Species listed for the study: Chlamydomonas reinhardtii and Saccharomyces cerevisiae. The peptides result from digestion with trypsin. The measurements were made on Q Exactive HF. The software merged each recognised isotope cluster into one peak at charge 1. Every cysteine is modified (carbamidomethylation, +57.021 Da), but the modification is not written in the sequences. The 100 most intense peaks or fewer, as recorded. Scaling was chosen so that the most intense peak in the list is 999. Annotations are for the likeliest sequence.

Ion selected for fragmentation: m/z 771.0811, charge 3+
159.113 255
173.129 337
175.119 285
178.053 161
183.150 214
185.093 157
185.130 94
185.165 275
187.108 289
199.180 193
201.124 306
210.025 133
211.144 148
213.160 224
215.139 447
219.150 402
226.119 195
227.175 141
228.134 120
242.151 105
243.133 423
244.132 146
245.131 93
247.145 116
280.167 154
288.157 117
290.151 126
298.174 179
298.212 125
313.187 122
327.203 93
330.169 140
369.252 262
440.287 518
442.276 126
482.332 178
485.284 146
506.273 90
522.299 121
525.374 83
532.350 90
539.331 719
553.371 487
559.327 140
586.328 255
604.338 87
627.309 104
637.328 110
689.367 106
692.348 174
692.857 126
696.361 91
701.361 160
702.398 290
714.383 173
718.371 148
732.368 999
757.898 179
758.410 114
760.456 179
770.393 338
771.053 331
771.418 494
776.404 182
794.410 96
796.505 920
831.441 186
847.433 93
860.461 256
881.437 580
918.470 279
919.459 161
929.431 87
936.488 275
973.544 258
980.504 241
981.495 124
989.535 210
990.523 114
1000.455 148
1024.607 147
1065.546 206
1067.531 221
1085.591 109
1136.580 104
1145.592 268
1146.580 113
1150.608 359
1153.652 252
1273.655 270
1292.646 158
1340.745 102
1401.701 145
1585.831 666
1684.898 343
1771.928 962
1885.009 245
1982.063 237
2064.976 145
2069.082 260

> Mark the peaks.
y(1)	175.119
y(4)	506.273
y(6)	732.368
y(7)	860.461
y(8)	973.544
y(10)	1145.592
y(11)	1273.655
y(11)^2+	637.328
y(12)	1401.701
y(12)^2+	701.361
y(13)^2+	757.898
y(14)	1585.831
y(15)	1684.898
y(16)	1771.928
y(17)	1885.009
y(18)	1982.063
y(19)	2069.082
b(2)	243.133
b(3)	330.169
y(4)-NH3^2+	245.131
y(12)-H2O^2+	692.348
b(5)-H2O	522.299
a(2)	215.139
int(SPL-H2O)	280.167
int(SPL)	298.174
int(AIQ)	313.187

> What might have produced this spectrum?
#1 LESPLSVAIQQGDIKPEFSPR - 99%

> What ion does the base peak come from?
m/z 732.368 is assigned as y(6), that is, the last 6 residues (PEFSPR), charge 1+.

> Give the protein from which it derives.
Nucleoporin NUP188 (NUP188, P52593, Saccharomyces cerevisiae), residues 1470 to 1490.